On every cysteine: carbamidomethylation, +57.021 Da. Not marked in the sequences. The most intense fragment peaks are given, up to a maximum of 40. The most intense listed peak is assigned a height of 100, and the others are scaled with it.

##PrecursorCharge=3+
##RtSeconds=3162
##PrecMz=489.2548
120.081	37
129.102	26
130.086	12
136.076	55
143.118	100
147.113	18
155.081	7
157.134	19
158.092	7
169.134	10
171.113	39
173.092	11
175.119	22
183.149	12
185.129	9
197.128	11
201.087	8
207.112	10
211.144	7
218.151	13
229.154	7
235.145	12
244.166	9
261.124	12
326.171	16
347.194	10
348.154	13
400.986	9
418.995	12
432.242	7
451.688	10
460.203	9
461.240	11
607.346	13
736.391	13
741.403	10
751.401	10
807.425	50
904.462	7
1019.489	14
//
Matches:
1. IAYVDYSGLHTAR, probability 90%
PTMs: none | Formula: C66H100N18O20 | Theoretical neutral mass: 1464.7361 Da | Error: +4.4 ppm | Precursor neutral mass: 1464.743 Da | Residues the ladder does not order: I1-A2, Y3-V4, S7-A12
Annotated peaks:
136.076	immonium Y
175.119	y1
157.134	a2
1019.489	y9
741.403	y7
185.129	b2
904.462	y8
158.092	y1-NH3

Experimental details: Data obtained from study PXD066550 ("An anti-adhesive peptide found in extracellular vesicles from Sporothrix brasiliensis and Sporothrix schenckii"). The sample comes from Sporothrix sp. Protease used: trypsin. The fragmentation method was HCD, and the measurements were made on Orbitrap Exploris 480.